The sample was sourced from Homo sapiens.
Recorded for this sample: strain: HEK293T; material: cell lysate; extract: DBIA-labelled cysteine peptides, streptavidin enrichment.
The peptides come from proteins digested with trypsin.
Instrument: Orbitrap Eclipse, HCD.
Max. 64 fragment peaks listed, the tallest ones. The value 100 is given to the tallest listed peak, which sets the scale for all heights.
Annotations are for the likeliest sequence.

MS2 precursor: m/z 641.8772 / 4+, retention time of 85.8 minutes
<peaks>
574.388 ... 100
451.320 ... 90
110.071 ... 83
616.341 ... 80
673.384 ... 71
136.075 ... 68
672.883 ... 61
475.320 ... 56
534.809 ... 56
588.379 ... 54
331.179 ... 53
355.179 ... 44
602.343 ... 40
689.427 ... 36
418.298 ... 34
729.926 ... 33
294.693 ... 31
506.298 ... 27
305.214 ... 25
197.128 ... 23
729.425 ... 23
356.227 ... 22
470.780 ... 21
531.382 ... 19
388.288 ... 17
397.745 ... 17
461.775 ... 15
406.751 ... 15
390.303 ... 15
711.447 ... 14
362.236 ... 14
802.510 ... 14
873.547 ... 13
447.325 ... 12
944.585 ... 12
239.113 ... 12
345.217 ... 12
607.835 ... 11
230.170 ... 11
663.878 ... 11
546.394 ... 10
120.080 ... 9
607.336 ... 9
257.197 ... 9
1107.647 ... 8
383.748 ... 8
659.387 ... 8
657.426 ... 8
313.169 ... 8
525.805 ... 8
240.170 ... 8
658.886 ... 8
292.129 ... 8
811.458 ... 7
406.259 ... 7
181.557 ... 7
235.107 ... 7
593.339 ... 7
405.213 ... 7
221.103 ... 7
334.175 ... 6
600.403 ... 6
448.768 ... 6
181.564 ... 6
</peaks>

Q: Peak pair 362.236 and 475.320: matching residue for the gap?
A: Observed 113.084, residue mass 113.084, matched to leucine or isoleucine (L/I).

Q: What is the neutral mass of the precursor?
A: Result 2563.480 Da; calc: (m/z − 1.00728) × 4.

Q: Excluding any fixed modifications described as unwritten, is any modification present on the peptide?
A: Yes: a TMTpro tag on the N-terminus and a TMTpro tag on K18.

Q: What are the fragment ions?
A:
451.320,y1
588.379,y2
294.693,y2(2+)
689.427,y3
345.217,y3(2+)
802.510,y4
873.547,y5
944.585,y6
1107.647,y7
362.236,b1
475.320,b2
574.388,b3
711.447,b4
356.227,b4(2+)
406.751,b5(2+)
470.780,b6(2+)
506.298,b7(2+)
534.809,b8(2+)
616.341,b9(2+)
672.883,b10(2+)
729.425,b11(2+)
397.745,b5-18(2+)
461.775,b6-18(2+)
525.805,b8-18(2+)
607.336,b9-18(2+)
663.878,b10-18(2+)
447.325,a2
546.394,a3
221.103,internal-HT-18
235.107,internal-YA
239.113,internal-HT
292.129,internal-AGY
334.175,internal-GYL
405.213,internal-AGYL
110.071,imm H
136.075,imm Y
305.214,intact tag
607.835,b9-18(2+) 13C
673.384,b10(2+) 13C
729.926,b11(2+) 13C

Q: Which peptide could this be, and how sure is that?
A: [TMTpro]-GIVHTQAGYLLYAALTHK[TMTpro] (secure)